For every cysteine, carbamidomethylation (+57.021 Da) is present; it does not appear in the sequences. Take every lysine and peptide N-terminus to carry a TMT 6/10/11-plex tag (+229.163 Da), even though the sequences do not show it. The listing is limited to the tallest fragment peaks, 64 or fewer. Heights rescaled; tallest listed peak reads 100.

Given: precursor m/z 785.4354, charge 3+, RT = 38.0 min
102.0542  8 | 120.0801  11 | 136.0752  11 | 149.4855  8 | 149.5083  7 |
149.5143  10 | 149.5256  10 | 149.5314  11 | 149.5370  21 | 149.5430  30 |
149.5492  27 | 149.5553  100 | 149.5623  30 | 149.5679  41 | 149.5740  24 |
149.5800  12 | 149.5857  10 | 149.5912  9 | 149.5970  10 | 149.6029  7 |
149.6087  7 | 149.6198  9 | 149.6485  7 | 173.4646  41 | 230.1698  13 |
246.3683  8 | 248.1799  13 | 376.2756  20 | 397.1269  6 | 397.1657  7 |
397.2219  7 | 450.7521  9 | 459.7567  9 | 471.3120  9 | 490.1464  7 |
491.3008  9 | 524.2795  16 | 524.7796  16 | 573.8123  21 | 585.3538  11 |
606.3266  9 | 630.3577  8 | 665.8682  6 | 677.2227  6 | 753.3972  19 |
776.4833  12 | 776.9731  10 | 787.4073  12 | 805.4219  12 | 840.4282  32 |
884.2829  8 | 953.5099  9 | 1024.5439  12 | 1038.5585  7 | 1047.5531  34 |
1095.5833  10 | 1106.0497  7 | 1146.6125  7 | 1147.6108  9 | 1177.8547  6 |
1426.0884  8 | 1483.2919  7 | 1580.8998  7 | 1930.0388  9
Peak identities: 102.05 [imm. E], 120.08 [imm. F], 230.17 [cleaved tag], 376.28 [y_1], 491.30 [y_2], 606.33 [y_3], 753.40 [y_4], 787.41 [b_7-18], 805.42 [b_7], 840.43 [y_5], 953.51 [y_6], 1024.54 [y_7], 1047.55 [b_9], 1095.58 [y_8], 1146.61 [b_10], 1147.61 [b_10 M+1]
Peptide candidates:
1. GGVTSSSLEVLAALSFDDK	0.99
Modifications: only the fixed ones
Monoisotopic mass: 2353.2783 Da
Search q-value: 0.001
Protein: NAD-specific glutamate dehydrogenase (CTHT_0027020, G0S6V6)
Protein positions: 934-952

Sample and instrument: Biological source: Thermochaetoides thermophila. Sample conditions: strain: CGMCC 3.17990; material: mycelium; medium: CCM medium; time: 3 days growth; temperature: 30, 50 and 55 °C mixed in one TMT set; fraction: 5. Digestion of the proteins employed trypsin. Which instrument and fragmentation? Q Exactive Plus and HCD.